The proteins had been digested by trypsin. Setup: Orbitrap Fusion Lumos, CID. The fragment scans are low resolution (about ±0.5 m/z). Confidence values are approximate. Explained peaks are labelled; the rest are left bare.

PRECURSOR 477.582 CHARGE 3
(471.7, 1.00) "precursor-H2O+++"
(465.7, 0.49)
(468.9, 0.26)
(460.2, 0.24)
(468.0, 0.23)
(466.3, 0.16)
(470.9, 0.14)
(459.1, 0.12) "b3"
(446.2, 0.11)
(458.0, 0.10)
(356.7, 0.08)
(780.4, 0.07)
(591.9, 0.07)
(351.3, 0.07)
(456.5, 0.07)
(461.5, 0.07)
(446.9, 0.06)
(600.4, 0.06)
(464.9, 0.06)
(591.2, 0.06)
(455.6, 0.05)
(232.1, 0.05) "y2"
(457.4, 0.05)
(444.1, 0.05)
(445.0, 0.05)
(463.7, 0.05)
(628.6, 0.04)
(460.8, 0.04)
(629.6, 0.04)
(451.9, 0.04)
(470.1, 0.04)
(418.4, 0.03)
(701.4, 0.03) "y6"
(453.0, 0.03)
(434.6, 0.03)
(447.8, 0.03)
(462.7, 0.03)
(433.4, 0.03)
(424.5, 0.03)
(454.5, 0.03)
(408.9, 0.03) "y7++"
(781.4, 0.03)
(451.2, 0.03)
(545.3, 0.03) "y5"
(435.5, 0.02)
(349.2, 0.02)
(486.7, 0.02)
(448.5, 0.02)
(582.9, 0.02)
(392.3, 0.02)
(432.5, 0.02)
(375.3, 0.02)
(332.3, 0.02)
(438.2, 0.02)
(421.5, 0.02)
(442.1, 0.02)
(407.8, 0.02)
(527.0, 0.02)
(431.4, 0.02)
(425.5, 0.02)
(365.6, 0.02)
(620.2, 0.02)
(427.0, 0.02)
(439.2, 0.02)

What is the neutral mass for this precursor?
Using (m/z − 1.00728) × 3, the mass is 1429.724 Da.

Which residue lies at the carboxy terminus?
R, that is, arginine.

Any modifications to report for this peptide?
Yes, it has a TMT 6/10/11-plex tag on the N-terminus.

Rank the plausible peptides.
(tmt)-GGDRDRPSEGR 99%

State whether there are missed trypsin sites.
Yes: after R4 (1 in all).